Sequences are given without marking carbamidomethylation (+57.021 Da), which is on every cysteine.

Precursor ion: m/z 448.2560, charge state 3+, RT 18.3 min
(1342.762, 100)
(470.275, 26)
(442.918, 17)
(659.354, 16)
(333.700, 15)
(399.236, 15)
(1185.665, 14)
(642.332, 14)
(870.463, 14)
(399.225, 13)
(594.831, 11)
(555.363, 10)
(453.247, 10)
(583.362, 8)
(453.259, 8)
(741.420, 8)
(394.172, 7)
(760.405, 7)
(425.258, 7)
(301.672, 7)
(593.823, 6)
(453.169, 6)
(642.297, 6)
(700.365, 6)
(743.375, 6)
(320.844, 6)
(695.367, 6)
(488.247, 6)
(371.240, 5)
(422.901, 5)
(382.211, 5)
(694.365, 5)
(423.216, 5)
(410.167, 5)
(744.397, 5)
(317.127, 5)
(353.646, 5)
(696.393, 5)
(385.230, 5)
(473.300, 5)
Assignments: y4 = 473.300, y5 2+ = 301.672, y6 = 659.354, y7 = 760.405, y11 2+ = 593.823, b3 = 399.236, b4 = 470.275, b5 = 583.362, b7 = 741.420, b8 = 870.463, y3-NH3 = 385.230, y6-NH3 = 642.332, y7-NH3 = 743.375, b3-NH3 = 382.211, b4-NH3 = 453.247, b6-H2O 2+ = 333.700, a3 = 371.240, a5 = 555.363, prec = 1342.762
Best candidate: RIEALTGEAARR
Match probability: 0.99
Modified residues: none
Chemical formula: C55H99N21O18
Calculated monoisotopic mass: 1341.7477 Da
Precursor error: -1.1 ppm
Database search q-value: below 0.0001
Measured neutral mass: 1341.746 Da

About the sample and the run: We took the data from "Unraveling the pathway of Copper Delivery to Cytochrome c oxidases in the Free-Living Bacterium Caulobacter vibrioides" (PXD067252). Organism(s): Caulobacter vibrioides NA1000. Conditions of this sample: strain: NA1000; material: whole cells. Proteolysis: trypsin. For these measurements the instrument was timsTOF Pro.